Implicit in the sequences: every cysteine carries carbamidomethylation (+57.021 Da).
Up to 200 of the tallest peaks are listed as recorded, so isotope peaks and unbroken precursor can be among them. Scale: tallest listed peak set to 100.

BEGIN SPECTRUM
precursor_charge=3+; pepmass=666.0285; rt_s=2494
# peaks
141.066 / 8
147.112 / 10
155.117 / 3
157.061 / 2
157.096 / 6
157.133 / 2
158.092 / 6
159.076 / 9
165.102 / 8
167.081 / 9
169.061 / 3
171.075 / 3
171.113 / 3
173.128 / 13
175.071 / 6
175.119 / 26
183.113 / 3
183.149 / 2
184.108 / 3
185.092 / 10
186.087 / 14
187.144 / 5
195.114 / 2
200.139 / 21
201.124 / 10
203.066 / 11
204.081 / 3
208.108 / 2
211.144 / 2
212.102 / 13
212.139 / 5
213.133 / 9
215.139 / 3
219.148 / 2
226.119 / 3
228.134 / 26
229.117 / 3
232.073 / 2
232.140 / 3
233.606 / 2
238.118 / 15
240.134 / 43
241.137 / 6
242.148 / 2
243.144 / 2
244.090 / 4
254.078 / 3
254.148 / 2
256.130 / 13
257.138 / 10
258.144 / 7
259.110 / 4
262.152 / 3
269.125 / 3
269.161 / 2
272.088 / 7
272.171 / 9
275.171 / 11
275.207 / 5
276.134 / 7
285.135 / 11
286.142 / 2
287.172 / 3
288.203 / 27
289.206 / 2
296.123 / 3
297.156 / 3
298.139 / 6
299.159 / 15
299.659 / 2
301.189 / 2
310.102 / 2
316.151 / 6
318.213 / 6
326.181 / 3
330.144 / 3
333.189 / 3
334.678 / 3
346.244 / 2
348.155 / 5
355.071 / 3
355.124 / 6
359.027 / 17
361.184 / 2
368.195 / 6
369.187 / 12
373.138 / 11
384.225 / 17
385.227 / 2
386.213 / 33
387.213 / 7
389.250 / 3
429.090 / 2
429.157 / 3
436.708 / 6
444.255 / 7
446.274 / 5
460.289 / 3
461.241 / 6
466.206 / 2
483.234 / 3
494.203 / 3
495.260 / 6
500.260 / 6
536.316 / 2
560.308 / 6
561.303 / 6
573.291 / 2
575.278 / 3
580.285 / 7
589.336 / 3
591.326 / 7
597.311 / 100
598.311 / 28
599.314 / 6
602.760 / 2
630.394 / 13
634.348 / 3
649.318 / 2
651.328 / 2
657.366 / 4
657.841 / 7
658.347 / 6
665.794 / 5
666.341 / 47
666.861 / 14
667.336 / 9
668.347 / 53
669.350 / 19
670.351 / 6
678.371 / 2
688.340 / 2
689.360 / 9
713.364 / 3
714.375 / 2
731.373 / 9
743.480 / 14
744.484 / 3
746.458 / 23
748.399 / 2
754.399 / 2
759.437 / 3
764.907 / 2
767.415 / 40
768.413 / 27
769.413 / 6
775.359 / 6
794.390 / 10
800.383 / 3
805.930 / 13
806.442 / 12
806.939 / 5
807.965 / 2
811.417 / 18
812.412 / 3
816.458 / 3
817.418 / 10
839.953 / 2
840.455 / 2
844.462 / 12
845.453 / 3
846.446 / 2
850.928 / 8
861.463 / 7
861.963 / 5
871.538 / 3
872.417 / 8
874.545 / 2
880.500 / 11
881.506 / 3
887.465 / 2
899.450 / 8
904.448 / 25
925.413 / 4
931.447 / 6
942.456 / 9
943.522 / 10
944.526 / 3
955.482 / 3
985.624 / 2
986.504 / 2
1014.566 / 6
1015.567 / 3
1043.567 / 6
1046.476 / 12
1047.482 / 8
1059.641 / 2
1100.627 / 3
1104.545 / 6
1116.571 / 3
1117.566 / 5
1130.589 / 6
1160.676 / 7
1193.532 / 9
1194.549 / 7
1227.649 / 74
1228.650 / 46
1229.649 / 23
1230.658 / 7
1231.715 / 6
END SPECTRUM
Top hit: GTVQPSAKPSYLVAPNPGGR
Match probability: 0.99
Mods: none | Formula: C88H142N26O27 | Backbone bonds with an ion: 13 of 19 | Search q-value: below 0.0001 | Taxon: Dreissena polymorpha | Measured neutral mass: 1995.064 Da
Fragment annotation: 141.066 [b_2-H2O] | 157.096 [internal-PS-CO] | 158.092 [y_1-NH3] | 159.076 [b_2] | 167.081 [internal-PS-H2O] | 171.113 [internal-VA] | 173.128 [internal-TV-CO] | 175.119 [y_1] | 183.113 [internal-TV-H2O] | 184.108 [internal-PN-CO] | 185.092 [internal-PS] | 200.139 [internal-AK] | 201.124 [internal-TV] | 212.102 [internal-PN] | 226.119 [internal-QP] | 228.134 [internal-VQ] | 232.140 [y_2] | 238.118 [internal-PSA-H2O] | 240.134 [b_3-H2O] | 241.137 [b_3-H2O M+1] | 256.130 [internal-PSA] | 269.125 [internal-NPG] | 269.161 [internal-SAK-H2O] | 287.172 [internal-SAK] | 299.159 [y_6++] | 299.659 [y_6++ M+1] | 330.144 [internal-PSY-H2O] | 334.678 [y_7++] | 348.155 [internal-PSY] | 368.195 [b_4-H2O] | 369.187 [y_4-NH3] | 384.225 [internal-PSAK] | 385.227 [internal-PSAK M+1] | 386.213 [y_4] | 387.213 [y_4 M+1] | 461.241 [internal-PSYL] | 483.234 [y_5-NH3] | 500.260 [y_5] | 560.308 [internal-PSYLV] | 580.285 [y_6-NH3] | 597.311 [y_6] | 598.311 [y_6 M+1] | 599.314 [y_6 M+2] | 668.347 [y_7] | 669.350 [y_7 M+1] | 670.351 [y_7 M+2] | 678.371 [y_13++] | 748.399 [y_15-H2O++] | 767.415 [y_8] | 768.413 [y_8 M+1] | 769.413 [y_8 M+2] | 805.930 [b_16++] | 845.453 [b_17-H2O++] | 880.500 [y_9] | 881.506 [y_9 M+1] | 1043.567 [y_10] | 1116.571 [b_11] | 1130.589 [y_11] | 1227.649 [y_12] | 1228.650 [y_12 M+1] | 1229.649 [y_12 M+2] | 1230.658 [y_12 M+3]
Probably co-isolated: ANIGDCHATGQKPLTFIR (3+, m/z 667.01): 186.087 [b_2] | 288.203 [y_2] | 536.316 [y_4] | 746.458 [y_6] | 874.545 [y_7] | 1160.676 [y_10] | 1231.715 [y_11]

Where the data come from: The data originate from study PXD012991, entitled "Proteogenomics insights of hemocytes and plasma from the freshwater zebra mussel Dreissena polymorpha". Species sampled: Dreissena polymorpha. Proteogenomic study of zebra mussel hemolymph combining RNA-seq-derived protein databases with shotgun proteomics to discover immune proteins in hemocytes and plasma. Four hemolymph-derived protein samples were analysed. Enzymatic digestion was performed using trypsin. MS/MS acquired on Q Exactive.